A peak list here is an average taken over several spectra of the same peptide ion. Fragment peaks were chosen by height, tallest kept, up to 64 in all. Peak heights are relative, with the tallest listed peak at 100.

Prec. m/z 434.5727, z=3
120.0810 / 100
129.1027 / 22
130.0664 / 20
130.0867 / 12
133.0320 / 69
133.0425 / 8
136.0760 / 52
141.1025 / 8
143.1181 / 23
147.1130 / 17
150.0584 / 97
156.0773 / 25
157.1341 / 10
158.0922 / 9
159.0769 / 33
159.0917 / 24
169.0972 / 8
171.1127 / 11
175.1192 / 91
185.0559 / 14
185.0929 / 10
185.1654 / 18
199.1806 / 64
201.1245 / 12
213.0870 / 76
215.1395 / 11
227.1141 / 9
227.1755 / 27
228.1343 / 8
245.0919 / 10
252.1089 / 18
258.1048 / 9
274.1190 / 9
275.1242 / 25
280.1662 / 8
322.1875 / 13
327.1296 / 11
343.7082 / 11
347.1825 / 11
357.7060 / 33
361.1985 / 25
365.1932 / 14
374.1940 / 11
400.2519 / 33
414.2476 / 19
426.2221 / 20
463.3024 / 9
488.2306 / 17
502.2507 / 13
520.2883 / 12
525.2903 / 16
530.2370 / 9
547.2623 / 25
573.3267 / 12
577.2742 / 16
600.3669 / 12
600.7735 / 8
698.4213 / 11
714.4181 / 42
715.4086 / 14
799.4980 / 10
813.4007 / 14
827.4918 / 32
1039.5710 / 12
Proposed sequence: LIVHHNLPDLM (prob. 0.99)
PTMs: none
Chemical formula: C59H96N16O15S
Monoisotopic mass: 1300.6962 Da
Explained intensity: 26%
Bonds covered: 7 of 10
From protein: Inducible lysine decarboxylase (cadA, P0A9H3)
Residues: 596-606
Taxon: Escherichia coli
Residues whose order the peaks leave open: V3-H4, P8-D9
Annotation:
- y1, 150.0584
- a2, 199.1806
- b2, 227.1755
- b6^2+, 357.7060
- int(HNL), 365.1932
- int(VHH), 374.1940
- b7^2+, 414.2476
- b4, 463.3024
- int(VHHN), 488.2306
- int(HHNL), 502.2507
- b9^2+, 520.2883
- b5, 600.3669
- a7, 799.4980
- b7, 827.4918
- b9, 1039.5710

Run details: Origin (species): Escherichia coli. Which fragmentation method? HCD.